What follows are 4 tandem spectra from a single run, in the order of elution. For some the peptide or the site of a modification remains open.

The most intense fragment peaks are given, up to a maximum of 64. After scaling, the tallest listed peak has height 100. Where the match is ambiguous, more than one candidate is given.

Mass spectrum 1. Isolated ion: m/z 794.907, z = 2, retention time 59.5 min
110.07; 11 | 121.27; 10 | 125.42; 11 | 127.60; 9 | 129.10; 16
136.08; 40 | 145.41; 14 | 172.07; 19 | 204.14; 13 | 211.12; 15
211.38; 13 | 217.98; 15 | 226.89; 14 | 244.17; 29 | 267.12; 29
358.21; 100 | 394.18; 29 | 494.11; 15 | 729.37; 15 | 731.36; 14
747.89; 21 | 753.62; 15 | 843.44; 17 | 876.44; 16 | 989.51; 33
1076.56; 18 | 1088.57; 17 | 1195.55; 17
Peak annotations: 358.21: y4+ | 989.51: y10+ | 172.07: b2+ | 843.44: b8-NH3+ | 1088.57: y11+ | 129.10: y1-H2O+ | 729.37: b7-H2O+ | 204.14: y2+
Call: GNLDTVFIDNAAPGGK 90%
Order not fixed by the main ion series: G1-N2, L3-T5, F7-A12, P13-G14, G15-K16

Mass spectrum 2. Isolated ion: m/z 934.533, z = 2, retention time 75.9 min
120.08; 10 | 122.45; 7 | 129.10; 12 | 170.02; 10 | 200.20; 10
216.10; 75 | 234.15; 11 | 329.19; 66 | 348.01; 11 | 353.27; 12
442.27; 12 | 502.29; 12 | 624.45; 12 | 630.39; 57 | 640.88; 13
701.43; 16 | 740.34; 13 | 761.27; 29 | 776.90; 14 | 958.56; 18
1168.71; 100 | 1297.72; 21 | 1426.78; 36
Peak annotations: 1168.71: y12+ | 216.10: b2+ | 329.19: b3+ | 630.39: y6+ | 1426.78: y14+ | 958.56: y10+ | 701.43: y7+ | 442.27: b4+ | 129.10: y1-H2O+ | 234.15: y2+
Call: SQLIEEPISGLAPVTVSK 99%
Order not fixed by the main ion series: S1-Q2, P7-I8, S9-L11, P13-V16, S17-K18

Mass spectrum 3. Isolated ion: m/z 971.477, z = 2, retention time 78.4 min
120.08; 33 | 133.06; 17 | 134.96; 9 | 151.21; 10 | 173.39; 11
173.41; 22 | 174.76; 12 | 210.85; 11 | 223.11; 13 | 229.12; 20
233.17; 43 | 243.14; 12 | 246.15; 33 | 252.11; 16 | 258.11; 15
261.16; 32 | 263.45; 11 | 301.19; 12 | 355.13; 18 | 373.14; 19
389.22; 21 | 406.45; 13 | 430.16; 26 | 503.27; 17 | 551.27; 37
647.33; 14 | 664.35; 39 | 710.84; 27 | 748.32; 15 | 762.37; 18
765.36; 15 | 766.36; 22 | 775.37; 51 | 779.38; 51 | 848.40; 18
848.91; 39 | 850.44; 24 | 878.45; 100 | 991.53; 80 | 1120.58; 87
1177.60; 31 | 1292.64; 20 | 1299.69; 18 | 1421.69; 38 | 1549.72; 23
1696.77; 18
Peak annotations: no ion series assigned
Call: none found

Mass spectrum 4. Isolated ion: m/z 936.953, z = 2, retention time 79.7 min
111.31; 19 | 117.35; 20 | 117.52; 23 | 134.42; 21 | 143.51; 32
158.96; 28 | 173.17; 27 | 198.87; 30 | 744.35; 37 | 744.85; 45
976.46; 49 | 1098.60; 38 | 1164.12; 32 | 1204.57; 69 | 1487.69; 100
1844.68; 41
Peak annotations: 1487.69: y12+ | 1204.57: y9+ | 976.46: y7+ | 744.35: y12++
Call: VAQSPGEIDFETFYNR 60%

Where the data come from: The protein sample was treated with trypsin for digestion. Precursors were fragmented using HCD; instrument: Orbitrap Fusion.